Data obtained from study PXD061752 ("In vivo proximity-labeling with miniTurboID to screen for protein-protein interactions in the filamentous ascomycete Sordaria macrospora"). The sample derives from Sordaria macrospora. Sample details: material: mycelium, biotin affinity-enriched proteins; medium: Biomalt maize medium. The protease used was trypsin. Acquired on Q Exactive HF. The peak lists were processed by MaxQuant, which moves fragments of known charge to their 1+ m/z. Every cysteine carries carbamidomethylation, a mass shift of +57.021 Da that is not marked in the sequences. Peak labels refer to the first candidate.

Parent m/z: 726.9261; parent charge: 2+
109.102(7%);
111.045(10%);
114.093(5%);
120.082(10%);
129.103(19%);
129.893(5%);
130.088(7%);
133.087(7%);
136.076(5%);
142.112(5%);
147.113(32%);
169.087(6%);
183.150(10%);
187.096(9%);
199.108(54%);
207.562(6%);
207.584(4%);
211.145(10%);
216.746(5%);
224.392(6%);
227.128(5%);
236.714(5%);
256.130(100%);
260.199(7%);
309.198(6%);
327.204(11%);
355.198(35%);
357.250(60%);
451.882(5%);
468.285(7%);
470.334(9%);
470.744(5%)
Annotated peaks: 114.093 (a1); 129.103 (y1-H2O); 130.088 (y1-NH3); 147.113 (y1); 183.150 (int LP-CO); 199.108 (b2); 211.145 (int LP); 256.130 (b3); 260.199 (y2); 327.204 (a4); 355.198 (b4); 357.250 (y3); 468.285 (b5); 470.334 (y4)
First choice: (fo)-IGGVLDTWLLPLK (very likely)
PTMs: formylation on the N-terminus
Chemical formula: C70H113N15O18
Precursor mass error: -0.8 ppm
Bonds covered: 8 of 12
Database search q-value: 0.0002
Protein: Carbonic anhydrase (cas1, C1L335)
Protein's organism: Sordaria macrospora